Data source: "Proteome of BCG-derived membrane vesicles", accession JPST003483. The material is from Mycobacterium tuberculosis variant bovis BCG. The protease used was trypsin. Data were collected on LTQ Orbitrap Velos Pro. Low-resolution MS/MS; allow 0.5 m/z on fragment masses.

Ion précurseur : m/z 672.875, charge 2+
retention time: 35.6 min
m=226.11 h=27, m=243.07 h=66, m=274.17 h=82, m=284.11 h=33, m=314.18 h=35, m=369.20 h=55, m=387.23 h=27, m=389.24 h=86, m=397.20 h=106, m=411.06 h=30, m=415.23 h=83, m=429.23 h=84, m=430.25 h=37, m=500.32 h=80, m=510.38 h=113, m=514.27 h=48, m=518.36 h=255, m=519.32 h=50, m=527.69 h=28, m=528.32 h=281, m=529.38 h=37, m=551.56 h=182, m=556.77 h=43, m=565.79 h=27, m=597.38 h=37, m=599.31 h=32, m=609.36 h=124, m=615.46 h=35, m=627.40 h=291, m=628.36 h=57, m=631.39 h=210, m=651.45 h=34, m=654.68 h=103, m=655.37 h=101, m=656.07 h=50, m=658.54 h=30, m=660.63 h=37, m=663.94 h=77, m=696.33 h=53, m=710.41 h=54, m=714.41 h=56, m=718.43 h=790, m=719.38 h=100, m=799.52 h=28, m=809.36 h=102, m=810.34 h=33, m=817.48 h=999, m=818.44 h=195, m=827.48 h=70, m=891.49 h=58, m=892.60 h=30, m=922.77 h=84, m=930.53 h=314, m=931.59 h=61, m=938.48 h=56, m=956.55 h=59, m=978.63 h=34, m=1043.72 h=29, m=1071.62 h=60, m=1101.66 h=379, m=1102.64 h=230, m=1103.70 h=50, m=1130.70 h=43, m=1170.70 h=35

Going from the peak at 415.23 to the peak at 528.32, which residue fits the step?
Spacing 113.09 -> leucine or isoleucine (L/I), residue mass 113.08.

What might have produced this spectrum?
VDSLIVSIEDVR
Posterior probability: 0.99

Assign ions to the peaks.
274.17 = y2 or a3; 284.11 = b3-H2O; 387.23 = a4; 389.24 = y3; 397.20 = b4-H2O; 415.23 = b4; 500.32 = a5 or y4-H2O; 510.38 = b5-H2O; 518.36 = y4; 519.32 = y4 isotope; 528.32 = b5; 529.38 = b5 isotope; 609.36 = b6-H2O; 627.40 = b6; 628.36 = b6 isotope; 631.39 = y5; 663.94 = prec-H2O^2; 696.33 = b7-H2O; 714.41 = b7; 718.43 = y6; 719.38 = y6 isotope; 817.48 = y7; 818.44 = y7 isotope; 827.48 = b8; 930.53 = y8; 931.59 = y8 isotope; 938.48 = b9-H2O; 956.55 = b9; 1043.72 = y9; 1071.62 = b10; 1130.70 = y10; 1170.70 = b11